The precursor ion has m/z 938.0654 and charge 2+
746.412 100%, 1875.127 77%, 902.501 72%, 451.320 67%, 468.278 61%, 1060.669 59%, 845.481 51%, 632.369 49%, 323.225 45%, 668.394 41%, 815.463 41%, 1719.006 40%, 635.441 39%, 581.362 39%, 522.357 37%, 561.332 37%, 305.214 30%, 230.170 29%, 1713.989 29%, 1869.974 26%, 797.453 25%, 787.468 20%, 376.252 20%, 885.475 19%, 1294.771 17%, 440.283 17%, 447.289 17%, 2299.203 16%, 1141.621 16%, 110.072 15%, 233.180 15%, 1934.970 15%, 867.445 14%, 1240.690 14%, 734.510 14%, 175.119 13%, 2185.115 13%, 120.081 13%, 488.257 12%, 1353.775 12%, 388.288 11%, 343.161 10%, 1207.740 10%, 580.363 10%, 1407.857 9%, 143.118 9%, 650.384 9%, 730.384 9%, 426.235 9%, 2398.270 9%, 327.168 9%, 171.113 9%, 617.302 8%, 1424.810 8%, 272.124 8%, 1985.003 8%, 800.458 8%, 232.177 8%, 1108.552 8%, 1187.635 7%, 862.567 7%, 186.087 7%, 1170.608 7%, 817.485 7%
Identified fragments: 1875.127 parent; 451.320 y1; 468.278 b1; 1060.669 y7; 668.394 b3; 815.463 b4; 635.441 y3; 581.362 b2; 522.357 y2; 305.214 intact tag; 797.453 b4-H2O; 787.468 a4; 1294.771 y9; 440.283 a1; 1141.621 b7; 1240.690 b8; 734.510 y4; 120.081 imm F; 1353.775 b9; 1207.740 y8; 1407.857 y10; 650.384 b3-H2O; 426.235 internal PTQV; 327.168 internal PTQ; 1424.810 b10; 862.567 y5
Proposed peptide: (+304.21)-YISFPTQVLAK(+304.21)
Probability: 99%
PTMs: a TMTpro tag on the N-terminus and a TMTpro tag on K11
Molecular formula: C77[13C]14H145N15[15N]4O22
Calculated monoisotopic mass: 1874.1163 Da
Precursor error: -0.0 ppm
Intensity explained: 47%
Protein: Adenosine 3'-phospho 5'-phosphosulfate transporter 1 (SLC35B2, A0A9F2QX29)
Precursor neutral mass: 1874.116 Da
Residues whose order the peaks leave open: P5-T6

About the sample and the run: The origin of the sample is Python bivittatus. Experimental condition: material: heart ventricle tissue; mixed: pooled feeding timepoints (TMT multiplex). The sample was digested using trypsin. Acquisition was done on Q Exactive HF-X. Peaks come from MaxQuant's processed lists, in which most multiply charged fragments are given as 1+.